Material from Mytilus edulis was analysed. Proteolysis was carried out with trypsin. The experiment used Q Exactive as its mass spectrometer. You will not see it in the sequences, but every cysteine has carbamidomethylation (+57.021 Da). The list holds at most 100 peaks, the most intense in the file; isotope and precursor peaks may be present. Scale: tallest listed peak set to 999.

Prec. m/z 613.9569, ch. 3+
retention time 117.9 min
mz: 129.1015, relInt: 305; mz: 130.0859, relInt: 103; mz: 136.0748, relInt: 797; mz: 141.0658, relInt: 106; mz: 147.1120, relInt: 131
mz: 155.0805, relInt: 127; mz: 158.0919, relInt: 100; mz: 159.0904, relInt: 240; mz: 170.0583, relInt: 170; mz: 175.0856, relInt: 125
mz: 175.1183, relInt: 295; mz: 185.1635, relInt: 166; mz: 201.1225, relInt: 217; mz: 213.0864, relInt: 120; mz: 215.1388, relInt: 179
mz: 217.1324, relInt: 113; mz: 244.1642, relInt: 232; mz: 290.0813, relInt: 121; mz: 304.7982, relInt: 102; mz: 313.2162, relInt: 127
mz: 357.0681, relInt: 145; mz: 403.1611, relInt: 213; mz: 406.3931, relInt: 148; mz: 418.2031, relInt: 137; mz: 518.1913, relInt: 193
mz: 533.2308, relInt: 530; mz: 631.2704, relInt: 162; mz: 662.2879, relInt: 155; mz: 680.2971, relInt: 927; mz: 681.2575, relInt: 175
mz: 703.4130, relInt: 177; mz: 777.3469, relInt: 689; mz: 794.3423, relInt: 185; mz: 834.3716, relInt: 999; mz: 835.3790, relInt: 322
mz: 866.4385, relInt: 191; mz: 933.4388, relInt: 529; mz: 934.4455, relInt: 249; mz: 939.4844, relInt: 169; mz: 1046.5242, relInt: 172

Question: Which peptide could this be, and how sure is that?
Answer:
1. IYDCELIVGPFDENR, probability 0.99

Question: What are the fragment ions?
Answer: 136.0748 imm(Y); 155.0805 int GP; 158.0919 y1-17; 175.1183 y1; 290.0813 int CE; 403.1611 int CEL; 418.2031 y3; 518.1913 int DCEL; 533.2308 y4; 662.2879 y5-18; 680.2971 y5; 681.2575 b5; 777.3469 y6; 794.3423 b6; 834.3716 y7; 835.3790 y7 13C; 933.4388 y8; 934.4455 y8 13C; 1046.5242 y9